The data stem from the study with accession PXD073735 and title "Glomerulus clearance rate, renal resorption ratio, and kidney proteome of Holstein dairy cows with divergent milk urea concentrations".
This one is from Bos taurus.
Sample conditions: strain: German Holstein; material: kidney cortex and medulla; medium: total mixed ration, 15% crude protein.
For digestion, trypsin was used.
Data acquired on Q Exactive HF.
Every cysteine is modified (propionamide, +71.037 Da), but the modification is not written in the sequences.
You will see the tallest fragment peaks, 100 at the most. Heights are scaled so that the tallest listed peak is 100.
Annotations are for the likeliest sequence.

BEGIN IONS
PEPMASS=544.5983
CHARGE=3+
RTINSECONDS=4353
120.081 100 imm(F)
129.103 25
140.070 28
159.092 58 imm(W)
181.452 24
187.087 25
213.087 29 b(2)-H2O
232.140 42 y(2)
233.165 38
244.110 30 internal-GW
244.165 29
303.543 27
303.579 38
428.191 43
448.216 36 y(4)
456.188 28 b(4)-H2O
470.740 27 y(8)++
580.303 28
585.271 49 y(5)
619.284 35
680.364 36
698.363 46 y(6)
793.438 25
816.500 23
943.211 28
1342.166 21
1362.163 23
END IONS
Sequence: ETGWAFLELHTN(deam)GR
Confidence in the match: fairly confident, 90%
Could also be: -
PTMs: deamidation on N12
Monoisotopic mass: 1630.7740 Da
Share of listed intensity explained: 47%
Bond coverage: 5 of 13
Source protein: Putative phospholipase B-like 2 (PLBD2, Q2KIY5)
Stretches of unproven order: E1-F6, L7-E8, T11-N12, G13-R14